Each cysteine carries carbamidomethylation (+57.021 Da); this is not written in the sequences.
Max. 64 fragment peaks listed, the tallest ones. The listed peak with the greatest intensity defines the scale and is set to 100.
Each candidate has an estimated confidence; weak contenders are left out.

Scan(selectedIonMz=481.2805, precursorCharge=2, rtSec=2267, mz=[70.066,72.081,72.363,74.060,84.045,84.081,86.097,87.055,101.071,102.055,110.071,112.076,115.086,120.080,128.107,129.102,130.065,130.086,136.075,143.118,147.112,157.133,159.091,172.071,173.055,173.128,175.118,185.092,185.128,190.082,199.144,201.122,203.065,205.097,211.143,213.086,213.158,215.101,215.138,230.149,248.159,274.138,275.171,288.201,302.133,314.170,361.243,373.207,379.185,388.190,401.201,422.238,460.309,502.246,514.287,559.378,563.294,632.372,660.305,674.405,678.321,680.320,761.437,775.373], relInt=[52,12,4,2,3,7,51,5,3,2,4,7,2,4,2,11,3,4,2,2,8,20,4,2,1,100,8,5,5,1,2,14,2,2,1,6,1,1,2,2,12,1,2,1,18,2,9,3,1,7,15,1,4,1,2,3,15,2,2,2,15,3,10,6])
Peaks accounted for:
y1	147.112
y2	248.159
y3	361.243
y4	460.309
y5	559.378
y6	674.405
y7	761.437
b2	201.122
b5	502.246
y1-H2O	129.102
y1-NH3	130.086
y2-H2O	230.149
a2	173.128
internal-VV	199.144
internal-SD	203.065
internal-VI	213.158
internal-DV	215.101
internal-IT	215.138
internal-SDV	302.133
internal-DVV	314.170
internal-SDVV	401.201
imm. V	72.081
imm. T	74.060
imm. K-NH3	84.081
imm. L/I	86.097
Candidate: SLSDVVITK, 99%
Modifications: none | Calculated mass: 960.5492 Da | Error: -2.8 ppm | Bond coverage: 7 of 8 | Precursor neutral mass: 960.546 Da | Residues whose order the peaks leave open: S1-L2

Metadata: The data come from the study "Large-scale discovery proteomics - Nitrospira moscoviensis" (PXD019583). Sample origin: Nitrospira moscoviensis. Recorded for this sample: run type: fraction series; strain: M-1; genome: NZ_CP011801.1; material: cells; medium: NOB mineral salts medium with nitrite; setting: membrane bioreactor, steady state; extract: soluble protein fraction, high pH reversed-phase fractionated; fraction: high pH fraction 4. Digestion enzyme: trypsin. Acquisition instrument: Q Exactive.